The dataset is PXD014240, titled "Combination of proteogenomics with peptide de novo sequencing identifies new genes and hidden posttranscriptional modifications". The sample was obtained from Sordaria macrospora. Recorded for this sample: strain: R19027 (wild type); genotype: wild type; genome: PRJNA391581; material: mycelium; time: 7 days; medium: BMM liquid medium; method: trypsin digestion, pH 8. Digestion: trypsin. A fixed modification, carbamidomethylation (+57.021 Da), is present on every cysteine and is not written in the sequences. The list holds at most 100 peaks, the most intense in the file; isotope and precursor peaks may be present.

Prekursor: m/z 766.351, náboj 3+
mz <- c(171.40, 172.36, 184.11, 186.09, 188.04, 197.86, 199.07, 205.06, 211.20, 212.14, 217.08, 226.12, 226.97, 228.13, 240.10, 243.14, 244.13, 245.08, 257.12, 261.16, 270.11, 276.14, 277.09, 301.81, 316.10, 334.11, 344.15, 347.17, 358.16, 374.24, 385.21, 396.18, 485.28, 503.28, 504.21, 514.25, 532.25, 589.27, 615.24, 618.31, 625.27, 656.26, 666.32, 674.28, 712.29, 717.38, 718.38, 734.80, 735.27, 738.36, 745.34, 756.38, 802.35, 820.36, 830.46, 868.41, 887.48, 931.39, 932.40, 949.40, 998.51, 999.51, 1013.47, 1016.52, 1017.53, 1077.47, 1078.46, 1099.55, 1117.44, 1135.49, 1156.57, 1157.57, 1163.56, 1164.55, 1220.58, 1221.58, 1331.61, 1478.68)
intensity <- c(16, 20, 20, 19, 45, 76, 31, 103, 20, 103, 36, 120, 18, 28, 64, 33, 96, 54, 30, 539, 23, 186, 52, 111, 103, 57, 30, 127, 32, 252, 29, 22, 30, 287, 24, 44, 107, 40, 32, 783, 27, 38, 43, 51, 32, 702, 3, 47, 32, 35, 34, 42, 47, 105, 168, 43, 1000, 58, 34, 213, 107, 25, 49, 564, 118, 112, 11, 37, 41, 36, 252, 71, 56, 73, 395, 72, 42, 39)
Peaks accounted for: int(GQ) = 186.09, int(SE-H2O) = 199.07, int(GM[Oxidation]) = 205.06, b2-CH4SO = 212.14, int(SE) = 217.08, int(IN) = 228.13, y2-H2O = 243.14, y2-NH3 = 244.13, int(DE) = 245.08, int(AGQ) = 257.12, y2 = 261.16, b2 = 276.14, int(M[Oxidation]E) = 277.09, int(GM[Oxidation]E-H2O) = 316.10, int(GM[Oxidation]E) = 334.11, b3 = 347.17, b8-H2O²⁺ = 358.16, y3 = 374.24, int(GLVD) = 385.21, y4-H2O = 485.28, y4 = 503.28, b5 = 532.25, b6 = 589.27, y5 = 618.31, y6 = 717.38, y6 isotope = 718.38, b9-H2O = 802.35, b9 = 820.36, y7 = 830.46, y8 = 887.48, b10-H2O = 931.39, b10-H2O isotope = 932.40, b10 = 949.40, y9-H2O = 998.51, y9-H2O isotope = 999.51, b11-CH4SO = 1013.47, y9 = 1016.52, y9 isotope = 1017.53, b11 = 1077.47, b11 isotope = 1078.46, y10 = 1163.56, y11 = 1220.58, y11 isotope = 1221.58, y12-NH3 = 1331.61
Possible identities:
1. M[Oxidation]KAGQGSGSEQGM[Oxidation]EGLVDEINK [confident, 99%]
Monoisotopic mass: 2296.0311 Da | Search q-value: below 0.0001 | Protein: Autophagy-related protein 3 (SMACR_05399, A0A8S8ZMV5) | Protein's organism: Sordaria macrospora | Neutral mass: 2296.031 Da